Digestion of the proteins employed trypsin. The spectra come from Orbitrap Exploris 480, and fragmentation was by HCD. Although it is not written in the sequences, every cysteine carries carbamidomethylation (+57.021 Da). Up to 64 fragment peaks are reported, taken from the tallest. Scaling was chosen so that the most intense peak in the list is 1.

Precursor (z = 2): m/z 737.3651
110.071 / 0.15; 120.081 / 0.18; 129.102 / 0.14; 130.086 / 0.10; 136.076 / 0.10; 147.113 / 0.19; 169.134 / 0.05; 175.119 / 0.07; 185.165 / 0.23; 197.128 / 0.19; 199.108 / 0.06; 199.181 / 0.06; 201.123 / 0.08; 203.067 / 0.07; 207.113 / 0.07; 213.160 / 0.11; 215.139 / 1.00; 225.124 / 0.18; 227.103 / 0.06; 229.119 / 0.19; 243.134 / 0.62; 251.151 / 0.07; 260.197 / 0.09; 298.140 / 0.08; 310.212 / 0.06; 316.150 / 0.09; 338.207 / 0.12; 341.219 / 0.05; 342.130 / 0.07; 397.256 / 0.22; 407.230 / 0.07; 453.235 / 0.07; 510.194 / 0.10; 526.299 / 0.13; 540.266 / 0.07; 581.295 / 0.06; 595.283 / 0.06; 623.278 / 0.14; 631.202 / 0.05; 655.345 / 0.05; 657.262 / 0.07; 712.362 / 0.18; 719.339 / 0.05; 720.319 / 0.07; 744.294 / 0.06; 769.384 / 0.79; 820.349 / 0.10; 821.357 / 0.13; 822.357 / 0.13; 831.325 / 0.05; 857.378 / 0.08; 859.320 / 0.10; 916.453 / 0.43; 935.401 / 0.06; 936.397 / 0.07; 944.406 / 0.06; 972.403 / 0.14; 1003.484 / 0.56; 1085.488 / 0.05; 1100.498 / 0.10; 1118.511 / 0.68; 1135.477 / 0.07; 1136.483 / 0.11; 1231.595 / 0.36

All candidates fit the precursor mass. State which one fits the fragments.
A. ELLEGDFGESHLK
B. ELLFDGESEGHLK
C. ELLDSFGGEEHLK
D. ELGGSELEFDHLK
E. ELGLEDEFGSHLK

C. Totals of matched b and y ions: 6 for A, 6 for B, 12 for C, 5 for D and 5 for E.

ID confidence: 99%
Fragment matches: imm H 110.07 | imm F 120.08 | y1-H2O 129.10 | y1-NH3 130.09 | y1 147.11 | int LD-CO 201.12 | int DS 203.07 | a2 215.14 | b2-H2O 225.12 | int LD 229.12 | b2 243.13 | int HL 251.15 | y2 260.20 | int LDS-H2O 298.14 | int LDS 316.15 | b3-H2O 338.21 | y3 397.26 | b4-H2O 453.24 | y4 526.30 | b5-H2O 540.27 | y5 655.35 | y6 712.36 | y7 769.38 | y8 916.45 | y9 1003.48 | y10-H2O 1100.50 | y10 1118.51 | y11 1231.60